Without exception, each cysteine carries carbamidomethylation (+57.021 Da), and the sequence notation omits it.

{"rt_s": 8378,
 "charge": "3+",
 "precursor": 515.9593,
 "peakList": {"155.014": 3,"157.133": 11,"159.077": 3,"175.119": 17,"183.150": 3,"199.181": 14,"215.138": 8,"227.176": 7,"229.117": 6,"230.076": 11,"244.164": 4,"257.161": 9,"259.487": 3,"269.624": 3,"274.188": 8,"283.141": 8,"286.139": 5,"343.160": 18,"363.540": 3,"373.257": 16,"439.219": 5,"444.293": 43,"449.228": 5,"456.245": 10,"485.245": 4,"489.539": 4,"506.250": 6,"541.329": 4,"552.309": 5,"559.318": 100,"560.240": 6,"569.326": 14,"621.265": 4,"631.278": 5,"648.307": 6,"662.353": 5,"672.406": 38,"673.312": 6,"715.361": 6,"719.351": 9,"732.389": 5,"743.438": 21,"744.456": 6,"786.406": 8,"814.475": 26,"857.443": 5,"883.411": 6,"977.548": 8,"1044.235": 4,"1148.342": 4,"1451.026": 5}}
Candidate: LIDNLYAAIDAVVR
Conf.: high
Formula: C70H116N18O21; Precursor error: -0.1 ppm; Backbone bonds with an ion: 11 of 13; Protein match: Large ribosomal subunit protein uL1 (rplA, O67759); Protein positions: 189-202; Taxon: Aquifex aeolicus
Ions assigned:
y1	175.119
a2	199.181
b2	227.176
int ID	229.117
int DN	230.076
y2-NH3	257.161
y2	274.188
int DAV	286.139
int IDN	343.160
y3	373.257
b4-NH3	439.219
y4	444.293
b4	456.245
b5-NH3	552.309
y5	559.318
b5	569.326
y6	672.406
b6-NH3	715.361
b6	732.389
y7	743.438
b7-NH3	786.406
y8	814.475
b8-NH3	857.443
y9	977.548

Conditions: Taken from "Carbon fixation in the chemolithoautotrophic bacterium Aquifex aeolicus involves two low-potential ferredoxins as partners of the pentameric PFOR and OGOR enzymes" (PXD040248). Species of origin: Aquifex aeolicus. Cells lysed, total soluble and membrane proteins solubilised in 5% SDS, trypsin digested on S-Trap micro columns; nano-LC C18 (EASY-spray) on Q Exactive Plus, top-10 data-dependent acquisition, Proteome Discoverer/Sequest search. Conditions of this sample: strain: VF5; material: cells; medium: SME mineral medium with H2/CO2 and thiosulfate; time: late exponential phase; extract: soluble fraction. Enzyme: trypsin. Fragmentation = HCD.